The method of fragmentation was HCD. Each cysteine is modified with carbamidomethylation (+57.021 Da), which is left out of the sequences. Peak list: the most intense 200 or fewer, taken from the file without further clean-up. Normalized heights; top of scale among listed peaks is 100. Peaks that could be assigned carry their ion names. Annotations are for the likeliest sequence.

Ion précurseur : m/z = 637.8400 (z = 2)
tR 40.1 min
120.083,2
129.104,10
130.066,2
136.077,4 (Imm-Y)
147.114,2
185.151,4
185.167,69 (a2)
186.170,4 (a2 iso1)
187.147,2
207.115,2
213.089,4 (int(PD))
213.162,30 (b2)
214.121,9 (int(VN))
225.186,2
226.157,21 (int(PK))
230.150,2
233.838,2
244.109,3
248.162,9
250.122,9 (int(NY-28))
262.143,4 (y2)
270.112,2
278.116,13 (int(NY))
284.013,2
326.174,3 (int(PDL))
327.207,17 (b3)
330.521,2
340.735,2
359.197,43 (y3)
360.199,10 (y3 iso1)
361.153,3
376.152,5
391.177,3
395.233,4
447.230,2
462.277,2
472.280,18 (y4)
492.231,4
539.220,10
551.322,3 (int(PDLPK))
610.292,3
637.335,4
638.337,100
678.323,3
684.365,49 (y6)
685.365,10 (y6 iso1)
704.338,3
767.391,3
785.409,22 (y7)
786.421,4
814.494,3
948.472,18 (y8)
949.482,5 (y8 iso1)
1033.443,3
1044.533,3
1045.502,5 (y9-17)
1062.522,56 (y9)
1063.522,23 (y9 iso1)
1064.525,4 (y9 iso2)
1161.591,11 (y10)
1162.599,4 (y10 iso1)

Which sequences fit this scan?
* IVNYTPDLPKD - 99%